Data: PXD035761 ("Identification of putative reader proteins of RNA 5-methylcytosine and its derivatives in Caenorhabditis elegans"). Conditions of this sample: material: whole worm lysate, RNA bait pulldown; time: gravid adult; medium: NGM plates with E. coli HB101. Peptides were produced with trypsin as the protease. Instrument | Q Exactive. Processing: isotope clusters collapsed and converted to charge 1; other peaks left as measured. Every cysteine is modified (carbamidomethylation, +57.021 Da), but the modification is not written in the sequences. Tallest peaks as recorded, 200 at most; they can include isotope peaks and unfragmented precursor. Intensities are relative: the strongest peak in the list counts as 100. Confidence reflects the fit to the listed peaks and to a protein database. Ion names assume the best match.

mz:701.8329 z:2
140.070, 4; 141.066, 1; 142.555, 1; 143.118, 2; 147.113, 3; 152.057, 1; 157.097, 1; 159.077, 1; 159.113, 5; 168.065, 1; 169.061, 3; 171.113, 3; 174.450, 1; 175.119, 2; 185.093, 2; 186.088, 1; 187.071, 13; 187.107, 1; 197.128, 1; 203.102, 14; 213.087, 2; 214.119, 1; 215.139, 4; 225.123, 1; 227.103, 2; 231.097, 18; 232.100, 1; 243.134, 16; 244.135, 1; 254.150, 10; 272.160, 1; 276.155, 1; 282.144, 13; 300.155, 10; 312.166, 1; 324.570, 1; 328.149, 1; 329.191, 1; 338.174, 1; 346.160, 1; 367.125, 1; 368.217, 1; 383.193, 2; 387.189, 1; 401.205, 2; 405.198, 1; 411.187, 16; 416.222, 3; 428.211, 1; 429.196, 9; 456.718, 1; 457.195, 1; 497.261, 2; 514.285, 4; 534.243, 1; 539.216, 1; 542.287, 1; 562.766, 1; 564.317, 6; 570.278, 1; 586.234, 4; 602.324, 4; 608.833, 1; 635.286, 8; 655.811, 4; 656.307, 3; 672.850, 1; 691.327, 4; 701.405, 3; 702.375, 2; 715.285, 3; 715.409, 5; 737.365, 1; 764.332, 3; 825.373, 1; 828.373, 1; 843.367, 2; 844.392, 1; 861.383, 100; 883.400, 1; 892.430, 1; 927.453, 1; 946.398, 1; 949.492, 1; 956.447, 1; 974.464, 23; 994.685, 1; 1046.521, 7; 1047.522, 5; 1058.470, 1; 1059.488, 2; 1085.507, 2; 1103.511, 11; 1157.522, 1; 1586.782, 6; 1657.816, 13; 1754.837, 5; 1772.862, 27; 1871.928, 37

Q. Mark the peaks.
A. 147.113 (y1); 276.155 (y2); 405.198 (y3); 534.243 (y4); 635.286 (y5); 764.332 (y6); 861.383 (y7); 974.464 (y8); 1103.511 (y9); 187.071 (b2); 300.155 (b3); 429.196 (b4); 542.287 (b5); 387.189 (y3-H2O); 843.367 (y7-H2O); 956.447 (y8-H2O); 1085.507 (y9-H2O); 169.061 (b2-H2O); 282.144 (b3-H2O); 411.187 (b4-H2O); 159.077 (a2); 272.160 (a3); 401.205 (a4); 514.285 (a5); 143.118 (GL-CO internal); 171.113 (GL internal); 203.102 (ET-CO internal); 213.087 (ET-H2O internal); 215.139 (LE-CO internal); 225.123 (LE-H2O internal); 227.103 (PE internal); 231.097 (ET internal); 243.134 (LE internal); 328.149 (PET internal); 457.195 (PETE internal); 586.234 (PETEE internal); 232.100 (ET internal iso1); 244.135 (LE internal iso1)

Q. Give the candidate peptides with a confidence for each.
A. EGLELPETEEEK (confidence 0.99)